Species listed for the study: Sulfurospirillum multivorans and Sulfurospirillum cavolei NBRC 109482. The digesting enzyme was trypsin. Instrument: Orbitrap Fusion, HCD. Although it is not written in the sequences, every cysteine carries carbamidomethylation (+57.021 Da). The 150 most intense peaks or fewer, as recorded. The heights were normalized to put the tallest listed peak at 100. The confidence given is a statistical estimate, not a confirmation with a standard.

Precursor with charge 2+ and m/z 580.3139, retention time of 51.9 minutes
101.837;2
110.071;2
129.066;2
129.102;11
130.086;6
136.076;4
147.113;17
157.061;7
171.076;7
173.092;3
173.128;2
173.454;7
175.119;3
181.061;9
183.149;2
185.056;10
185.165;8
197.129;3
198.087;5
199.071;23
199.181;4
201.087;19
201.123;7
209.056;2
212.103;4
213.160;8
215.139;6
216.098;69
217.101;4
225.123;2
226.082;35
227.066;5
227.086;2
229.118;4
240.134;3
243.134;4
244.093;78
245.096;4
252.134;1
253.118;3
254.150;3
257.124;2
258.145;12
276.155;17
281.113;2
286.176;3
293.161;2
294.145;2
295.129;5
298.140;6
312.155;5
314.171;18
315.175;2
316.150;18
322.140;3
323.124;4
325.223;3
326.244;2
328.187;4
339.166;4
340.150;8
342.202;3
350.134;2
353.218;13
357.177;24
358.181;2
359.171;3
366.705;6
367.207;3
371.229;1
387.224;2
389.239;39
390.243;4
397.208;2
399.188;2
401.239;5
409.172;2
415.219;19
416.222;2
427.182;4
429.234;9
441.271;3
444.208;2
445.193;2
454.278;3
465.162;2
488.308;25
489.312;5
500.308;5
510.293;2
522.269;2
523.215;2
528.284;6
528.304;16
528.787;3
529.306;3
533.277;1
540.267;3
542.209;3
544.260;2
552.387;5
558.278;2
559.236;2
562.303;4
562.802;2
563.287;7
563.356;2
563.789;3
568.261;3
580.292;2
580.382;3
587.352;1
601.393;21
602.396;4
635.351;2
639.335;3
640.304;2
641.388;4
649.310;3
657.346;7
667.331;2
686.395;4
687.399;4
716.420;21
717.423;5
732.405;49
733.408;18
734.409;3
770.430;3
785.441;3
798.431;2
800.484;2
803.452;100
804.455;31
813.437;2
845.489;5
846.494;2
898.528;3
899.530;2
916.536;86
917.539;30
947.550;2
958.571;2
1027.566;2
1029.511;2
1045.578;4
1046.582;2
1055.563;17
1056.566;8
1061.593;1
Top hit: NELSDIVLEK
Match confidence: confident
Modifications: none
Chemical formula: C50H86N12O19
Calculated mass: 1158.6132 Da
Precursor error: +0.0 ppm
Share of listed intensity explained: 64%
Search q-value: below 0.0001
Precursor neutral mass: 1158.613 Da
Labelled peaks: 147.11 is y1 +K | 276.16 is y2 +E | 389.24 is y3 +L | 488.31 is y4 +V | 601.39 is y5 +I | 716.42 is y6 +D | 803.45 is y7 +S | 916.54 is y8 +L | 1045.58 is y9 +E | 244.09 is b2 +NE | 357.18 is b3 +L | 444.21 is b4 +S | 559.24 is b5 +D | 129.10 is y1-18 | 130.09 is y1-17 | 258.15 is y2-18 | 371.23 is y3-18 | 785.44 is y7-18 | 898.53 is y8-18 | 1027.57 is y9-18 | 226.08 is b2-18 | 227.07 is b2-17 | 339.17 is b3-18 | 340.15 is b3-17 | 427.18 is b4-17 | 542.21 is b5-17 | 216.10 is a2 | 173.13 is int(LS-28) | 185.17 is int(IV-28) | 201.12 is int(LS) | 213.16 is int(IV) | 215.14 is int(EL-28) | 225.12 is int(EL-18) | 229.12 is int(DI) | 243.13 is int(EL) | 298.14 is int(LSD-18) | 316.15 is int(LSD) | 326.24 is int(IVL) | 328.19 is int(DIV) | 342.20 is int(VLE) | 415.22 is int(SDIV) | 429.23 is int(LSDI) | 441.27 is int(DIVL) | 445.19 is int(ELSD) | 217.10 is a2 M+1 | 227.09 is b2-18 M+1 | 245.10 is b2 M+1 | 358.18 is b3 M+1 | 390.24 is y3 M+1 | 416.22 is int(SDIV) M+1 | 489.31 is y4 M+1 | 602.40 is y5 M+1 | 717.42 is y6 M+1 | 804.46 is y7 M+1 | 899.53 is y8-18 M+1 | 917.54 is y8 M+1 | 1046.58 is y9 M+1